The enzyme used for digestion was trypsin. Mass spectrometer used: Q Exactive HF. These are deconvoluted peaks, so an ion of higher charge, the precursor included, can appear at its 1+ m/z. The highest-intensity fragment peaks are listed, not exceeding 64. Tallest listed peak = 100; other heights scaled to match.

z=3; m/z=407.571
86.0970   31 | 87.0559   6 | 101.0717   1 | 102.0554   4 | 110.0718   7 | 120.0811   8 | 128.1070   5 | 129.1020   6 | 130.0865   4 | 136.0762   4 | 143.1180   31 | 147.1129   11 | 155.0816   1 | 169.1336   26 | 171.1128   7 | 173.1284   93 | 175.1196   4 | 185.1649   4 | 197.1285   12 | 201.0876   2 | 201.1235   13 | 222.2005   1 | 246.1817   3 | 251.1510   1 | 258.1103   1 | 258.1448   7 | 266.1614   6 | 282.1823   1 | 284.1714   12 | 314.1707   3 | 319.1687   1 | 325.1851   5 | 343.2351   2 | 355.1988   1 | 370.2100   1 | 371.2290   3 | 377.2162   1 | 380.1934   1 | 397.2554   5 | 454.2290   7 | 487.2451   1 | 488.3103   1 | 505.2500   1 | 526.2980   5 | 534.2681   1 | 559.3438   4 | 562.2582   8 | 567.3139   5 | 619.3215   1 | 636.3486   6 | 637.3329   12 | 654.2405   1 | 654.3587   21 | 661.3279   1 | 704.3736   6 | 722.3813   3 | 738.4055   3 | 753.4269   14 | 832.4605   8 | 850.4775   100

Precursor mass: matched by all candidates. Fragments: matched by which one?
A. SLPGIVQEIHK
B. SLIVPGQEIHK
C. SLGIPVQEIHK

C (SLGIPVQEIHK). For the b and y ions, the match counts are 9 for A, 6 for B and 11 for C.

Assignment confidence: very high, 99%
Fragment matches: 86.0970 Imm-L/I | 101.0717 Imm-Q | 102.0554 Imm-E | 110.0718 Imm-H | 129.1020 y1-H2O | 130.0865 y1-NH3 | 143.1180 int. LG-CO | 147.1129 y1 | 169.1336 int. PV-CO | 171.1128 int. LG | 173.1284 a2 | 197.1285 int. PV | 201.1235 b2 | 251.1510 int. IH | 258.1103 int. QE | 258.1448 b3 | 266.1614 y2-H2O | 284.1714 y2 | 319.1687 y5-NH3++ | 325.1851 int. PVQ | 343.2351 a4 | 371.2290 b4 | 377.2162 y6++ | 380.1934 int. EIH | 397.2554 y3 | 454.2290 int. PVQE | 526.2980 y4 | 567.3139 int. PVQEI | 636.3486 y5-H2O | 637.3329 y5-NH3 | 654.3587 y5 | 704.3736 int. PVQEIH | 753.4269 y6 | 832.4605 y7-H2O | 850.4775 y7